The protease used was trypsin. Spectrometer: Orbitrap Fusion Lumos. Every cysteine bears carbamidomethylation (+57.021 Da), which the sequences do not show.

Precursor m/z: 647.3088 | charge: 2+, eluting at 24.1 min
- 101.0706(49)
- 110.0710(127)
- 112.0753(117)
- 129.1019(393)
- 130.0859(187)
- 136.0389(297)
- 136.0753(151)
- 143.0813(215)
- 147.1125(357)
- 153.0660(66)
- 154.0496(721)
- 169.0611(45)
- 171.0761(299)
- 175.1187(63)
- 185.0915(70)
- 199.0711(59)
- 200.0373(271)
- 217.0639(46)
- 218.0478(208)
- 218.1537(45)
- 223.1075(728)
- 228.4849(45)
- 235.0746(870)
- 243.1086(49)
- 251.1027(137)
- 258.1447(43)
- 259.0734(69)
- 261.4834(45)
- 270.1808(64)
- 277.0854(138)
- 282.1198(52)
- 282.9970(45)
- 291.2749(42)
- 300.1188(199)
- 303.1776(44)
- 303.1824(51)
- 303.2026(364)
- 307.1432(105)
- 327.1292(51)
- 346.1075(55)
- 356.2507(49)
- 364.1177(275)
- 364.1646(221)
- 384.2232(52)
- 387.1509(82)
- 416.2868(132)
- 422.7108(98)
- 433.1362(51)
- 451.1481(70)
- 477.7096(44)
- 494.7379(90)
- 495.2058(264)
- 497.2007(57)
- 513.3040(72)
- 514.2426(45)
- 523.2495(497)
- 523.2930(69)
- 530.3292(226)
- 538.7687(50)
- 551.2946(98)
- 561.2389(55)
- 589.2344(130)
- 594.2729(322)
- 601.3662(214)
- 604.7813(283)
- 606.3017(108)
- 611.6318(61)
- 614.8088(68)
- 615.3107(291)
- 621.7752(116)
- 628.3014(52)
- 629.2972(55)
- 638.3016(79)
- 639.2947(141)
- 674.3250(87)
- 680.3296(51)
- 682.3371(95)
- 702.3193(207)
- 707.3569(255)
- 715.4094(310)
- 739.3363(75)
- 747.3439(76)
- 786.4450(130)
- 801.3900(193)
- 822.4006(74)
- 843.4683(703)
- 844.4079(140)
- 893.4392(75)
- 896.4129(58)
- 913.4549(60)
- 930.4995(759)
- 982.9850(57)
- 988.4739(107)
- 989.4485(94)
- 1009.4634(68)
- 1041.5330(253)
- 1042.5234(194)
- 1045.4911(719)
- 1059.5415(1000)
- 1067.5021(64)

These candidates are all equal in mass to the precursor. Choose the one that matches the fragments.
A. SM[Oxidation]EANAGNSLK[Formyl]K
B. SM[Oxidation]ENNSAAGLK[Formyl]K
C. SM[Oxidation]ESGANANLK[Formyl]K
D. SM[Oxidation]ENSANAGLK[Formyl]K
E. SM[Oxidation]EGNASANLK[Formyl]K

Select C (SM[Oxidation]ESGANANLK[Formyl]K).

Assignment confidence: very likely
Fragment annotation: 1059.5415 y10 | 235.0746 b2 | 930.4995 y9 | 843.4683 y8 | 129.1019 y1-H2O | 303.2026 y2 | 147.1125 y1 | 715.4094 y6 | 171.0761 b2-CH4SO | 615.3107 parent-CH4SO++ | 364.1177 b3 | 1041.5330 y10-H2O | 530.3292 y4 | 601.3662 y5 | 300.1188 b3-CH4SO | 1042.5234 y10-NH3 | 130.0859 y1-NH3 | 416.2868 y3 | 786.4450 y7 | 387.1509 b4-CH4SO | 638.3016 parent-H2O++ | 513.3040 y4-NH3 | 451.1481 b4 | 346.1075 b3-H2O | 384.2232 int NLK[Formyl] | 433.1362 b4-H2O | 243.1086 int GAN | 217.0639 b2-H2O